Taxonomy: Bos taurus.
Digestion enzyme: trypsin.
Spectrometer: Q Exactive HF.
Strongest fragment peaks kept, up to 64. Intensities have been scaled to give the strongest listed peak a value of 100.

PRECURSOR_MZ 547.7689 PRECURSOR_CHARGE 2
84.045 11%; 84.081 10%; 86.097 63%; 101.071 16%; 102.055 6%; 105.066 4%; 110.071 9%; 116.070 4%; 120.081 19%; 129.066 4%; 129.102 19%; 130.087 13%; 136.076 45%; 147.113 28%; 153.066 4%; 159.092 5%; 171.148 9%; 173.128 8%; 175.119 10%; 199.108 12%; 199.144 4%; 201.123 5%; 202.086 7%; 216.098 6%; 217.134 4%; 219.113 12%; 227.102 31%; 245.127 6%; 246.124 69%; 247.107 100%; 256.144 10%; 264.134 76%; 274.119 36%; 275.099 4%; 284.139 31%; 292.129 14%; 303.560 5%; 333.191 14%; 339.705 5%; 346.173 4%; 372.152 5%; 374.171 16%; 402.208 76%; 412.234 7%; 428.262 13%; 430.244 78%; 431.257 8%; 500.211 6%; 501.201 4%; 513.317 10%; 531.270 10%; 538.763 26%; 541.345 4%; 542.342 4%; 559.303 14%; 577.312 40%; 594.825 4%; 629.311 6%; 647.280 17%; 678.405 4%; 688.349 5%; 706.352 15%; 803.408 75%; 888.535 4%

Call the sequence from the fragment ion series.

Precursor m/z 547.7689 at 2+ works out to 1093.523 Da neutral mass.

Series: y; read from: C-terminus; start: water plus a proton (19.018):
y1 147.113: +128.095 = K
y2 333.191: +186.078 = W
y3 430.244: +97.053 = P
y4 577.312: +147.068 = F
y5 706.352: +129.040 = E
y6 803.408: +97.056 = P
Step from the last y ion to MH+: 291.12 = tentatively Q + Y, order unknown

Reading, N- to C-terminus: [gap 291.12]PEFPWK (unresolved stretches are given as masses).

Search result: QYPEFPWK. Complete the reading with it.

291.12 = QY (calculated 291.122)
Calculated mass 1093.523 Da; observed 1093.523 Da.

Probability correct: 99%
Ions assigned: y1 (147.113), y2 (333.191), y3 (430.244), y4 (577.312), y5 (706.352), y6 (803.408), y6++ (402.208), b2 (292.129), y1-H2O (129.102), y1-NH3 (130.087), y3-H2O (412.234), y4-H2O (559.303), y5-H2O (688.349), b2-H2O (274.119), b2-NH3 (275.099), b3-NH3 (372.152), b4-H2O (500.211), b4-NH3 (501.201), b5-H2O (647.280), a1 (101.071), a2 (264.134), prec-H2O++ (538.763), internal PE-CO (199.108), internal FP-CO (217.134), internal PE (227.102), internal FP (245.127), internal PW-CO (256.144), internal PW (284.139), internal PEF (374.171), imm(E-H2O) (84.045), imm(K-NH3) (84.081), imm(E) (102.055), imm(F) (120.081), imm(Y) (136.076), imm(W) (159.092)
Probably mixed in: LSQYEEPIHLPGVR (3+, m/z 546.63): y1 (175.119), b2 (201.123), y4 (428.262), y5 (541.345), y6 (678.405), y8 (888.535)